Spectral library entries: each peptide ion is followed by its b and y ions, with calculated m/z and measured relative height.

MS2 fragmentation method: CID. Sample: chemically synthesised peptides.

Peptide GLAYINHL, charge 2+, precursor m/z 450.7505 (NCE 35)
171.113 36 b2
242.150 35 b3
269.161 4 y2
330.179 2 y5^2
365.698 36 y6^2
383.204 33 y3
385.203 6 b7^2
405.213 35 b4
422.240 4 y7^2
496.288 74 y4
518.297 21 b5
632.340 2 b6
659.351 74 y5
730.388 100 y6
769.399 5 b7

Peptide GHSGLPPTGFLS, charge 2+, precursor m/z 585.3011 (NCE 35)
219.134 2 y2
452.225 25 b5
476.238 8 b10^2
524.271 3 y5
532.780 100 b11^2
549.278 2 b6
556.790 5 y11^2
621.324 2 y6
718.377 33 y7
747.378 5 b8
804.400 2 b9
951.468 8 b10

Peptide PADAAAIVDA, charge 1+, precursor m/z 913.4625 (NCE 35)
284.124 7 b3
355.161 7 b4
426.198 22 b5
497.235 50 b6
610.320 98 b7
709.388 100 b8
816.410 2 y9
824.415 69 b9

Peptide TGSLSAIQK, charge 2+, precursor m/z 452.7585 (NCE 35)
147.113 8 y1
159.076 20 b2
246.108 20 b3
275.171 8 y2
359.193 16 b4
373.724 12 y7^2
388.255 12 y3
446.225 8 b5
459.293 20 y4
546.325 100 y5
630.346 8 b7
659.409 40 y6
746.441 56 y7
758.404 12 b8
803.462 8 y8

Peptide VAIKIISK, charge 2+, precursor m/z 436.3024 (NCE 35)
147.113 14 y1
171.113 25 b2
234.145 18 y2
284.197 17 b3
294.708 4 y5^2
347.229 87 y3
351.250 81 y6^2
363.250 2 b7^2
386.768 100 y7^2
412.292 10 b4
460.313 33 y4
525.376 15 b5
588.408 58 y5
638.460 21 b6
701.492 88 y6
725.492 21 b7
772.529 17 y7

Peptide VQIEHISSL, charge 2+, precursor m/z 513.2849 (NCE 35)
219.134 18 y2
228.134 41 b2
306.166 6 y3
341.218 9 b3
404.222 4 b7^2
419.250 4 y4
447.738 18 b8^2
463.751 11 y8^2
470.261 5 b4
556.309 8 y5
607.320 7 b5
685.352 20 y6
720.404 20 b6
798.436 100 y7
807.436 37 b7
894.468 15 b8
926.494 3 y8

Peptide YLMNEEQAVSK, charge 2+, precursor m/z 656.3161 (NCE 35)
234.145 23 y2
277.155 29 b2
333.213 8 y3
404.250 13 y4
408.195 6 b3
518.242 39 y9^2
522.238 5 b4
532.309 11 y5
574.784 8 y10^2
661.352 3 y6
780.323 3 b6
790.394 19 y7
904.437 61 y8
908.382 5 b7
979.419 6 b8
1035.478 100 y9
1078.487 27 b9
1148.562 5 y10
1165.519 3 b10

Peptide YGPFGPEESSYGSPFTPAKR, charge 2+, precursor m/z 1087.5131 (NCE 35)
471.304 28 y4
522.235 4 b5
572.352 9 y5
713.852 2 y13^2
719.420 2 y6
748.330 3 b7
778.373 1 y14^2
816.473 68 y7
826.899 28 y15^2
855.410 36 y16^2
877.373 8 b8
903.505 15 y8
928.944 3 y17^2
960.526 38 y9
964.405 4 b9
977.471 100 y18^2
1005.981 24 y19^2
1051.437 10 b10
1123.589 18 y10
1210.621 23 y11
1214.500 5 b11
1271.521 2 b12
1297.654 44 y12
1358.554 10 b13
1426.696 16 y13
1555.739 3 y14
1602.675 4 b15
1652.792 27 y15
1703.722 8 b16
1709.813 16 y16
1856.881 3 y17

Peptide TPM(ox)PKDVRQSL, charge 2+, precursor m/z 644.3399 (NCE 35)
423.246 6 y7^2
471.247 13 b8^2
503.294 10 y4
545.290 84 y9^2
578.793 10 b10^2
593.816 19 y10^2
602.362 100 y5
686.318 42 b6
717.389 10 y6
845.484 3 y7
942.537 45 y8
1089.572 3 y9

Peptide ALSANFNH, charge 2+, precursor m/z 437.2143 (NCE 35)
185.128 29 b2
270.120 3 y2
272.160 6 b3
343.198 3 b4
345.154 11 y6^2
401.696 4 y7^2
417.188 6 y3
457.241 2 b5
531.231 14 y4
602.268 11 y5
689.300 100 y6

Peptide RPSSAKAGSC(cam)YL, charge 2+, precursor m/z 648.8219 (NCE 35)
254.161 15 b2
295.165 13 y2
341.193 8 b3
349.701 1 b7^2
378.212 5 b8^2
421.728 9 b9^2
428.225 13 b4
455.196 14 y3
478.729 7 y9^2
499.262 55 b5
501.743 35 b10^2
522.245 5 y10^2
542.228 5 y4
570.771 6 y11^2
583.275 88 b11^2
599.249 9 y5
627.357 100 b6
670.286 22 y6
698.394 60 b7
755.416 35 b8
798.381 13 y7
842.448 27 b9
869.419 2 y8
956.451 3 y9
1002.479 8 b10
1043.483 8 y10
1140.535 22 y11

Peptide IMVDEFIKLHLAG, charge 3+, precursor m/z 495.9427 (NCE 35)
245.132 11 b2
397.219 2 y4
449.779 2 y8^2
459.227 2 b4
514.300 6 y9^2
571.814 7 y10^2
613.834 6 b10^2
621.348 100 y11^2
638.398 2 y6
670.376 2 b11^2
686.868 52 y12^2

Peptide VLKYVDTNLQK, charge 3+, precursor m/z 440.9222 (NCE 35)
147.113 2 y1
213.160 10 b2
275.171 2 y2
302.197 6 b5^2
359.710 13 b6^2
388.255 8 y3
410.234 4 b7^2
467.256 2 b8^2
502.298 9 y4
504.318 2 b4
523.798 4 b9^2
554.803 100 y9^2
587.827 2 b10^2
603.386 26 b5
611.346 65 y10^2
718.413 10 b6
933.504 1 b8
980.505 2 y8